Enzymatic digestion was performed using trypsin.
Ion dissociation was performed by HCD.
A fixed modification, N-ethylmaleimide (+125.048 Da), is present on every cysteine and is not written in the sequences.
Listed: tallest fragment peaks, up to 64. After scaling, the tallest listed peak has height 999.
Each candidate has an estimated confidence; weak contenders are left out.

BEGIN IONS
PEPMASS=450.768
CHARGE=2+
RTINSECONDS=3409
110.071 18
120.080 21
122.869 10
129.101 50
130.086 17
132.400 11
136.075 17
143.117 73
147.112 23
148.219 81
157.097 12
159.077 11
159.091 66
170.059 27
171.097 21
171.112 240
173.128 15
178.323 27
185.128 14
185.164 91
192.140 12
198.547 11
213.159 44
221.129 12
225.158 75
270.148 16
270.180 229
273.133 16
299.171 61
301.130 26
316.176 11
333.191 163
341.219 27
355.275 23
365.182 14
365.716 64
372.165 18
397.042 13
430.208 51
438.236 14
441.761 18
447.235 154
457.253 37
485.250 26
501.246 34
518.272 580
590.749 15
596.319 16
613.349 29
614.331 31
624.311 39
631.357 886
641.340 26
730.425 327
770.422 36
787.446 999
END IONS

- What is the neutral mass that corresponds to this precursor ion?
  The value is 899.521 Da, the product of (m/z − 1.00728) and 2.

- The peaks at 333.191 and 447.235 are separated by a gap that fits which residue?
  The gap comes to 114.044. The residue that fits is asparagine (N), residue mass 114.043.

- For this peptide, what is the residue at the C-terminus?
  Lysine [K].

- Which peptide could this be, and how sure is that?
    LGVLANWK	99%

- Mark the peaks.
  * 129.101 = y1-H2O
* 130.086 = y1-NH3
* 143.117 = a2
* 147.112 = y1
* 157.097 = internal-GV
* 159.091 = imm. W
* 171.112 = b2
* 185.128 = internal-LA
* 185.164 = internal-VL-CO
* 213.159 = internal-VL
* 270.180 = b3
* 273.133 = internal-NW-CO
* 299.171 = internal-LAN
* 301.130 = internal-NW
* 333.191 = y2
* 341.219 = internal-GVLA
* 365.716 = y6 2+
* 372.165 = internal-ANW
* 430.208 = y3-NH3
* 441.761 = parent-H2O 2+
* 447.235 = y3
* 485.250 = internal-LANW
* 501.246 = y4-NH3
* 518.272 = y4
* 614.331 = y5-NH3
* 631.357 = y5
* 730.425 = y6
* 770.422 = y7-NH3
* 787.446 = y7

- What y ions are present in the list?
  y1, y2, y3, y4, y5, y6 and y7.

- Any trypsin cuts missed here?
  No missed sites.

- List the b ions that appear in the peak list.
  b2 and b3.

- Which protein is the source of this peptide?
  BY PROTMAP: gi|472582001|gb|EMS19709.1| ubiquitin-conjugating enzyme E2 variant [Rhodosporidium toruloides NP11] gi|647395050|emb|CDR36286.1| RHTO0S01e18316g1_1 [Rhodosporidium toruloides] (FGENESH: predicted gene_1.827, A0A0K3CCS3, Rhodotorula toruloides), residues 98 to 105 (other genes whose proteins hold it: 4).